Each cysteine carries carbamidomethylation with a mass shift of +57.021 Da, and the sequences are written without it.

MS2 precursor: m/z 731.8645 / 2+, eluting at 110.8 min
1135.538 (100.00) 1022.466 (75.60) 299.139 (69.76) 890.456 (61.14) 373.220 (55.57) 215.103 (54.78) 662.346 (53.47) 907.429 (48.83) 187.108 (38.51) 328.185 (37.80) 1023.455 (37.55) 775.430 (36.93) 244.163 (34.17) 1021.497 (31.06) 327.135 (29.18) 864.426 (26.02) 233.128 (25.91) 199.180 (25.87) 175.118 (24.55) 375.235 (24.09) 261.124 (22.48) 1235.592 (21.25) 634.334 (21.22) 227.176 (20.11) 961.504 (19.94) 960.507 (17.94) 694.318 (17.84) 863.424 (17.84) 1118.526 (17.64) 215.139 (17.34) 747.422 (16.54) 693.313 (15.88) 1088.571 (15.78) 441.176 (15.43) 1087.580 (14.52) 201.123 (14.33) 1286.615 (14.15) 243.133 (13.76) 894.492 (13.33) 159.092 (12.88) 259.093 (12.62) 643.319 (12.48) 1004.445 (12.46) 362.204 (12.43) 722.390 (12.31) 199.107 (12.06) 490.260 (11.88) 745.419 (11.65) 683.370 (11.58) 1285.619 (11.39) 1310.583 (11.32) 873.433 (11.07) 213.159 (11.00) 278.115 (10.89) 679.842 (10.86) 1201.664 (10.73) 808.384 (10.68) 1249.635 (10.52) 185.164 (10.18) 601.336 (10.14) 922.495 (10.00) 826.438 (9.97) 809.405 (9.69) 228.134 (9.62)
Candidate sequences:
1. DVILDGTDNFPTR (almost certain, 99%)
Modified residues: none | Elemental formula: C63H99N17O23 | Calculated mass: 1461.7100 Da | Matched intensity: 32% | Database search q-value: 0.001 | Termini: one end was not made by the enzyme
Peaks accounted for:
1135.538 (100.00)[y10] 1022.466 (75.60)[y9] 299.139 (69.76)[?] 890.456 (61.14)[?] 373.220 (55.57)[y3] 215.103 (54.78)[b2] 662.346 (53.47)[?] 907.429 (48.83)[y8] 187.108 (38.51)[a2] 328.185 (37.80)[b3] 1023.455 (37.55)[?] 775.430 (36.93)[?] 244.163 (34.17)[?] 1021.497 (31.06)[?] 327.135 (29.18)[?] 864.426 (26.02)[?] 233.128 (25.91)[?] 199.180 (25.87)[?] 175.118 (24.55)[y1] 375.235 (24.09)[?] 261.124 (22.48)[?] 1235.592 (21.25)[?] 634.334 (21.22)[y5] 227.176 (20.11)[?] 961.504 (19.94)[?] 960.507 (17.94)[?] 694.318 (17.84)[?] 863.424 (17.84)[?] 1118.526 (17.64)[y10-NH3] 215.139 (17.34)[?] 747.422 (16.54)[?] 693.313 (15.88)[?] 1088.571 (15.78)[?] 441.176 (15.43)[?] 1087.580 (14.52)[?] 201.123 (14.33)[?] 1286.615 (14.15)[?] 243.133 (13.76)[?] 894.492 (13.33)[?] 159.092 (12.88)[?] 259.093 (12.62)[?] 643.319 (12.48)[?] 1004.445 (12.46)[y9-H2O] 362.204 (12.43)[?] 722.390 (12.31)[?] 199.107 (12.06)[?] 490.260 (11.88)[?] 745.419 (11.65)[?] 683.370 (11.58)[?] 1285.619 (11.39)[?] 1310.583 (11.32)[?] 873.433 (11.07)[?] 213.159 (11.00)[?] 278.115 (10.89)[?] 679.842 (10.86)[?] 1201.664 (10.73)[?] 808.384 (10.68)[?] 1249.635 (10.52)[?] 185.164 (10.18)[?] 601.336 (10.14)[?] 922.495 (10.00)[?] 826.438 (9.97)[?] 809.405 (9.69)[?] 228.134 (9.62)[?]

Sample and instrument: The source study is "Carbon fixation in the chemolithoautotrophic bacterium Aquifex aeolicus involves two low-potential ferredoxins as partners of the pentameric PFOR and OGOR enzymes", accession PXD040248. This one is from Aquifex aeolicus. The proteins were cleaved with trypsin. Tandem mass spectra were obtained on Q Exactive by means of HCD fragmentation.